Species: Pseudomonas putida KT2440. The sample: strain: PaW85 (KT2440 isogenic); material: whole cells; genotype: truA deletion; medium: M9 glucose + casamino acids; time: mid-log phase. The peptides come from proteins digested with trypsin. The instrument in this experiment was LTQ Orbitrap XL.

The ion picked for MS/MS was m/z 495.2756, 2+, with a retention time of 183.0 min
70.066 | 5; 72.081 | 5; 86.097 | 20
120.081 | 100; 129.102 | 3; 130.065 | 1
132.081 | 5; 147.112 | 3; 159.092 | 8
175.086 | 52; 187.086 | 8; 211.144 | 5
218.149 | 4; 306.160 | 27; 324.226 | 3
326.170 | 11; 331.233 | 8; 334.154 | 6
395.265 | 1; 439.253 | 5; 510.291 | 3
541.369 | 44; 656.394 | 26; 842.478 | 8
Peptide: FWDPLLAK
ID confidence: almost certain, 99%
Chemical formula: C50H72N10O11; Theoretical neutral mass: 988.5382 Da; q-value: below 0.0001; Protein's organism: Pseudomonas putida; Neutral mass: 988.537 Da; Order not fixed by the main ion series: P4-L5
Ions assigned: 120.081 F immonium, 541.369 y5, 306.160 a2, 656.394 y6, 86.097 L/I immonium, 326.170 int DPL, 842.478 y7, 331.233 y3, 159.092 W immonium, 334.154 b2, 439.253 int DPLL, 211.144 int PL, 70.066 P immonium, 218.149 y2, 129.102 y1-18, 324.226 int PLL, 147.112 y1, 395.265 int PLLA